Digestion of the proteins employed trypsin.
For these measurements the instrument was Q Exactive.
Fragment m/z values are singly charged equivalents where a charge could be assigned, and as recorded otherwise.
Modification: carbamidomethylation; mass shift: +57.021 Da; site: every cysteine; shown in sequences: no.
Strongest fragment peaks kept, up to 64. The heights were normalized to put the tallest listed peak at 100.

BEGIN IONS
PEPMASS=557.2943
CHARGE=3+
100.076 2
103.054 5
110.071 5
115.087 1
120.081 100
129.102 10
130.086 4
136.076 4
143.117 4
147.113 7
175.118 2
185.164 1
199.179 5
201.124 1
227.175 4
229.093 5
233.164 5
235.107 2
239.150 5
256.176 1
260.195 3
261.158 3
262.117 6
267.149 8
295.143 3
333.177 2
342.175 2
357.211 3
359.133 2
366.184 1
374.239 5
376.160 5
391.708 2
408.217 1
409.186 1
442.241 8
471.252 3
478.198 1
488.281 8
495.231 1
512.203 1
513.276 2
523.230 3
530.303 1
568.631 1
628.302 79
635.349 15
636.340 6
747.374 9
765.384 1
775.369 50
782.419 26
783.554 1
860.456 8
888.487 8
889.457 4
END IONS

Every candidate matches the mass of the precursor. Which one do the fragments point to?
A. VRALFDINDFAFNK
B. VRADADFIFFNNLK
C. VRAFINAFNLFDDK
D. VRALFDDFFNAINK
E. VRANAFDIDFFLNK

Option: B; peptide: VRADADFIFFNNLK. Series b and y, matched ions: 4 for A, 12 for B, 2 for C, 4 for D and 4 for E.

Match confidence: confident
Ions assigned:
120.081 b2-NH3++
129.102 y1-H2O
130.086 y1-NH3
147.113 y1
229.093 int. NN
233.164 int. FI-CO
239.150 b2-NH3
256.176 b2
260.195 y2
261.158 int. FI
262.117 int. FN
267.149 int. FF-CO
295.143 int. FF
342.175 int. NNL
357.211 y3-NH3
374.239 y3
376.160 int. FNN
391.708 y6++
409.186 int. FFN
442.241 b4
471.252 y4-NH3
488.281 y4
513.276 b5
523.230 int. FFNN
628.302 b6
635.349 y5
747.374 a7
765.384 y6-NH3
775.369 b7
782.419 y6